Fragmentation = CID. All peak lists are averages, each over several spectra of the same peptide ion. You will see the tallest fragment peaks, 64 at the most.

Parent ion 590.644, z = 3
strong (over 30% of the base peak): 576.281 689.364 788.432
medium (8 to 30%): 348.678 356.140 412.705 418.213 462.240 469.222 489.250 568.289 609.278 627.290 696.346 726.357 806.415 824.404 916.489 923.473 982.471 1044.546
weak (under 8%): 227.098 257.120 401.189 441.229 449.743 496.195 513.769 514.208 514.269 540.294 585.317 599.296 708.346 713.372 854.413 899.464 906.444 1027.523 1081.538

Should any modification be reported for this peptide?
Nope.

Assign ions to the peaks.
mz,ion
227.098,int. PE
257.120,int. QQ
356.140,int. PEE
401.189,y3-NH3
418.213,y3
449.743,y8-H2O++
469.222,int. PEEL
489.250,y4
496.195,b5-H2O
513.769,y9-H2O++
514.208,b5
514.269,y9-H2O++ isotope
568.289,int. PEELV
576.281,y5
599.296,a6
609.278,b6-H2O
627.290,b6
689.364,y6
696.346,int. PEELVQ
708.346,b7-H2O
726.357,b7
788.432,y7
806.415,y14++
854.413,b8
899.464,y8-NH3
916.489,y8
982.471,b9
1027.523,y9-NH3
1044.546,y9
1081.538,b10

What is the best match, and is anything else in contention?
SAPEELVQQVLSAGWR
Conf.: 99%
Other contenders: none

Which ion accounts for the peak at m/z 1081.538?
The peak at m/z 1081.538 is the ion b10, which here means the first 10 residues (SAPEELVQQV), charge 1+.